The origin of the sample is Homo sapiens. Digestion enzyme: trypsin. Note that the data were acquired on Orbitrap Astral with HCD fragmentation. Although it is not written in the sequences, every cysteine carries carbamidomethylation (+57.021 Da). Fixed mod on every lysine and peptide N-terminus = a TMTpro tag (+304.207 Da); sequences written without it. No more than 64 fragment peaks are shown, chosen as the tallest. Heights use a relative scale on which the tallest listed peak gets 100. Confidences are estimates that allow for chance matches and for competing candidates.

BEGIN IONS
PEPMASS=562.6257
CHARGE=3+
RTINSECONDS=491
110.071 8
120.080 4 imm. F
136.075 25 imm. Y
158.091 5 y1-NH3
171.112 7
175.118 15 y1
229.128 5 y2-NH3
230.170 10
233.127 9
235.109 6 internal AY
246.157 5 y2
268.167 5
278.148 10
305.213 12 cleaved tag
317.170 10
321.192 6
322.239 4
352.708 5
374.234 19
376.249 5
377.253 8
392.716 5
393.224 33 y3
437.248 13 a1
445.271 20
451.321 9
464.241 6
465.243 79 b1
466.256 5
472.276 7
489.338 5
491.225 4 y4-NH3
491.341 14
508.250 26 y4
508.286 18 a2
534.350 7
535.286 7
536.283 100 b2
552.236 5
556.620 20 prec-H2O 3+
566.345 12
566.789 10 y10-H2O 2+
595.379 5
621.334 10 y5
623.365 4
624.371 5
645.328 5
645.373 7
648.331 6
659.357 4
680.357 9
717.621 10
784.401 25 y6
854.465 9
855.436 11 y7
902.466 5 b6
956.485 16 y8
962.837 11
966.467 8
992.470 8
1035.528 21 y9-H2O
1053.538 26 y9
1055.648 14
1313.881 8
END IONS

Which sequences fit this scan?
CAPPTAYIDFAR, 99%